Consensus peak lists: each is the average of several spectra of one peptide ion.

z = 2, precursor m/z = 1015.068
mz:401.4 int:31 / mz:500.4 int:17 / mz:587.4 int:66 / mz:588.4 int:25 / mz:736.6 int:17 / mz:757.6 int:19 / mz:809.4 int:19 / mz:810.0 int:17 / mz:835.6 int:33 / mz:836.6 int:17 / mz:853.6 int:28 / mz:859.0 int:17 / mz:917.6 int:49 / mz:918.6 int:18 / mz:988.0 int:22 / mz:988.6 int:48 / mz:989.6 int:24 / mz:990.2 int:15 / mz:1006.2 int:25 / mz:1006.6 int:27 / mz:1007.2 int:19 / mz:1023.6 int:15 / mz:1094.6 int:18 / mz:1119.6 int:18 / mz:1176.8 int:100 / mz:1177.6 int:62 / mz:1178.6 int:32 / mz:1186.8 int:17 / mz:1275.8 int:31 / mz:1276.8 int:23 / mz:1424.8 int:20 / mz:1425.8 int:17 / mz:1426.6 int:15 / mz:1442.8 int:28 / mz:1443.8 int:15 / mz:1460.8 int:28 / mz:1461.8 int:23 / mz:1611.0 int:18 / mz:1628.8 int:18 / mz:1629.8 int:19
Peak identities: 401.4: y3 +LLR, 500.4: y4 +V, 587.4: y5 +S, 757.6: y7 +AV, 917.6: y8 +C(cam), 988.6: y9 +A, 1119.6: y10 +M, 1176.8: y11 +G, 1275.8: y12 +V, 1460.8: y14 +GQ, 853.6: b9, 1442.8: b15, 1628.8: b17 +SV, 736.6: b8-H2O, 835.6: b9-H2O, 1023.6: b11-H2O, 1094.6: b12-H2O, 1424.8: b15-H2O, 1611.0: b17-H2O, 1006.2: precursor-H2O++, 588.4: y5 iso1, 918.6: y8 iso1, 989.6: y9 iso1, 1276.8: y12 iso1, 1461.8: y14 iso1, 1629.8: b17 iso1
Possible peptides:
1. VTIVGVGQVGMAC(cam)AVSVLLR (confidence 99%)
Chemical formula: C88H157N25O25S2; Protein match: L-lactate dehydrogenase B-A chain (ldhba, Q9PVK4); Taxon: Danio rerio

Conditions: The sample is from Danio rerio. Precursor fragmentation: CID. Fragment masses are of low resolution, good to about 0.5 m/z.